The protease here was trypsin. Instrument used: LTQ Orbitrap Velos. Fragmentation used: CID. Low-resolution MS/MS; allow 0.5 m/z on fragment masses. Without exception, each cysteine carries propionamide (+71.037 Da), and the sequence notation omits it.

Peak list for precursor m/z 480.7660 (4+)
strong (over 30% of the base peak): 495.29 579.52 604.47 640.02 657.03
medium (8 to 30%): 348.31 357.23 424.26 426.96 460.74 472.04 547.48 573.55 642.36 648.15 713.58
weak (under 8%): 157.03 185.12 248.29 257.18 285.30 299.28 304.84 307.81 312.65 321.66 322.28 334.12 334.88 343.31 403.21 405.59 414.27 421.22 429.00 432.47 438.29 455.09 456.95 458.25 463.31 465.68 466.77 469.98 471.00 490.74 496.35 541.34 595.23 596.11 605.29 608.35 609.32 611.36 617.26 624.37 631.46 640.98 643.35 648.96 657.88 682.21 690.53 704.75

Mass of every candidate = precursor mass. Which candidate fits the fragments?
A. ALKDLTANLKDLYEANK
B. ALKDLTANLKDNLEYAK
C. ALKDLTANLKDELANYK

Answer: C (ALKDLTANLKDELANYK).

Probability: 99%
Peak assignments: 424.26 [y3]; 495.29 [y4]; 608.35 [y5]; 547.48 [y9^2+]; 604.47 [y10^2+]; 640.02 [y11^2+]; 460.74 [y12^3+]; 579.52 [y15^3+]; 185.12 [b2]; 541.34 [b5]; 642.36 [b6]; 657.03 [b12^2+]; 573.55 [y15-H2O^3+]; 648.15 [b12-H2O^2+]; 285.30 [a3]; 357.23 [b7^2+ or b10^3+]; 426.96 [y7^2+ or y11^3+]; 713.58 [b13^2+ or b7]; 496.35 [y4 13C]; 643.35 [b6 13C]